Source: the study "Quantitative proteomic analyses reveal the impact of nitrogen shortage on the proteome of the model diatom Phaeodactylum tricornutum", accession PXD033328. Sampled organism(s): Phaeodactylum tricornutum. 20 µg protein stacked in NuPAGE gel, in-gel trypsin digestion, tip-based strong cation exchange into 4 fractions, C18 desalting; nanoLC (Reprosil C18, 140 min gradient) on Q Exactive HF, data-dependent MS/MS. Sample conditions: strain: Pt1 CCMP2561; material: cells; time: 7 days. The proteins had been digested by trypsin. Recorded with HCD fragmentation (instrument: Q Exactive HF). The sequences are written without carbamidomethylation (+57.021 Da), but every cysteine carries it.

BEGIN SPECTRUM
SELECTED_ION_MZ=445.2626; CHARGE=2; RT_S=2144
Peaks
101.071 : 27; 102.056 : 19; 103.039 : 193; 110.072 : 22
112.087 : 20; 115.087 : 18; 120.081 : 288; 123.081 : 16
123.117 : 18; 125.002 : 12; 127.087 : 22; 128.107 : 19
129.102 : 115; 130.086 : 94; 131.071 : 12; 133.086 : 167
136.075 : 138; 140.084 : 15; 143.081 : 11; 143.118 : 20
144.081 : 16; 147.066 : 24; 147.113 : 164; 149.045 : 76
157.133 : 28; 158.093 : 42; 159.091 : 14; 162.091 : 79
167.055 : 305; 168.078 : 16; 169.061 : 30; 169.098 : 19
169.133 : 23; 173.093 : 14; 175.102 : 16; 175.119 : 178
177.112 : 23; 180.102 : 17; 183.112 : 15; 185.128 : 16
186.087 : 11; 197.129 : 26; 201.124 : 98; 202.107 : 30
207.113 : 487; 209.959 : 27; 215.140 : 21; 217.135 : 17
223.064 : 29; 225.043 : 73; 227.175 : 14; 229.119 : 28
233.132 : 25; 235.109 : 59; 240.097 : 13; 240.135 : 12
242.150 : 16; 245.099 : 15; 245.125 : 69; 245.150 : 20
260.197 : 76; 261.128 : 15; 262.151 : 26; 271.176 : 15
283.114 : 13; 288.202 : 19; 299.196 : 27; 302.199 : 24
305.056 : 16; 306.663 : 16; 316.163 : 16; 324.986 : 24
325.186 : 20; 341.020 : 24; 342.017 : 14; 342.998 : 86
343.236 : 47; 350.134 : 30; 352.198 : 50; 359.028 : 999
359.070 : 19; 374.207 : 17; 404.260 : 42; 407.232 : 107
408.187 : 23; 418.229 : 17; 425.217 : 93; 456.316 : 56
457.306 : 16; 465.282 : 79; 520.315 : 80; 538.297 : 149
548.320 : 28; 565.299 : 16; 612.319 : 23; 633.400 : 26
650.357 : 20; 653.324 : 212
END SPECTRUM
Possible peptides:
- QGALIM[Oxidation]IK: 90%
Modified residues: oxidation on M6; Theoretical neutral mass: 888.5103 Da; Explained intensity: 18%; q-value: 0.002; Protein: 60 kDa chaperonin (PTTT1_LOCUS29181, A0A8J9X3L6); Taxon: Phaeodactylum tricornutum; Order taken from the database: Q1-G2
What each peak is:
101.07,a(1)
129.10,y(1)-H2O
130.09,y(1)-NH3
147.11,y(1)
158.09,a(2)
168.08,b(2)-H2O
169.06,b(2)-NH3
186.09,b(2)
240.10,b(3)-NH3
260.20,y(2)
343.24,y(3)-CH4SO
352.20,b(4)-H2O
407.23,y(3)
456.32,y(4)-CH4SO
465.28,b(5)-H2O
520.32,y(4)
612.32,b(6)-H2O
633.40,y(5)
Likely also present: SFDIYSR [z=2] - y(1) 175.12, b(2) 235.11, y(2) 262.15, b(3) 350.13, y(3) 425.22, y(4) 538.30, y(5) 653.32